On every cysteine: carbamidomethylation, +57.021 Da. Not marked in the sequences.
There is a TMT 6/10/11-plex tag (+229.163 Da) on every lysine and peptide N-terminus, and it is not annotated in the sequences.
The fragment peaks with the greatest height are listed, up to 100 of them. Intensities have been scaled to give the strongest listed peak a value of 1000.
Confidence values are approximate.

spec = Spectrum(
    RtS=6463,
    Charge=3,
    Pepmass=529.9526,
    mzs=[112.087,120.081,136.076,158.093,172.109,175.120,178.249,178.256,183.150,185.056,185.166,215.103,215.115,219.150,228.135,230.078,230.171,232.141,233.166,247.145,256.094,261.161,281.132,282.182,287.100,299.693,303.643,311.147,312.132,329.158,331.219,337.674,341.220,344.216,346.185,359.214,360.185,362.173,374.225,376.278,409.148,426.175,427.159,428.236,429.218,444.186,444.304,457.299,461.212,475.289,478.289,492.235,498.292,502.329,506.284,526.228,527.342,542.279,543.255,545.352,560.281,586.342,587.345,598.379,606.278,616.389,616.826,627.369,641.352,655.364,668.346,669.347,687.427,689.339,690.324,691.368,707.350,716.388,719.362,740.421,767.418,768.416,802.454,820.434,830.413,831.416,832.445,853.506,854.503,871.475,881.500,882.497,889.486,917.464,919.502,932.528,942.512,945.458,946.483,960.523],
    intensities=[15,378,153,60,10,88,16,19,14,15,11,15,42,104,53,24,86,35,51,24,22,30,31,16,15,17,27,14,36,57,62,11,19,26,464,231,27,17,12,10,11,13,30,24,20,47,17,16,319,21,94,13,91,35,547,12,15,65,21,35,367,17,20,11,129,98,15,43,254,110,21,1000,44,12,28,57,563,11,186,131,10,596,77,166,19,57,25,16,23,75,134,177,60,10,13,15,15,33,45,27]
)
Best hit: EFYVIFVDNGR, probability 99%
Formula: C72[13C]4H111N16[15N]O20 | Calculated mass: 1586.8296 Da | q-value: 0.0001 | Organism: Desulfitobacterium hafniense | Residues whose order the peaks leave open: none
Matched peaks: 112.087 = Imm-R-NH3, 120.081 = Imm-F, 136.076 = Imm-Y, 158.093 = y1-NH3, 175.120 = y1, 215.103 = internal-VD, 215.115 = y2-NH3, 219.150 = internal-FV-CO, 230.078 = internal-DN, 230.171 = tag ion, 232.141 = y2, 233.166 = internal-IF-CO, 247.145 = internal-FV, 261.161 = internal-IF, 287.100 = internal-DNG, 329.158 = y3-NH3, 331.219 = a1, 346.185 = y3, 359.214 = b1, 362.173 = internal-FVD, 444.186 = y4-NH3, 461.212 = y4, 478.289 = a2, 506.284 = b2, 543.255 = y5-NH3, 560.281 = y5, 641.352 = a3, 669.347 = b3, 689.339 = y6-H2O, 690.324 = y6-NH3, 707.350 = y6, 740.421 = a4, 768.416 = b4, 820.434 = y7, 853.506 = a5, 881.500 = b5, 919.502 = y8

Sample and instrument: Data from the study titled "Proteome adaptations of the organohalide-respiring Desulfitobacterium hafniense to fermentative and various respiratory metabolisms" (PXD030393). Species sampled: Desulfitobacterium hafniense DCB-2. Experimental condition: strain: DCB-2; material: cells; extract: OFF-Gel peptide fraction; fraction: 01. Peptides were produced with trypsin as the protease. Instrument: Orbitrap Fusion Lumos, HCD.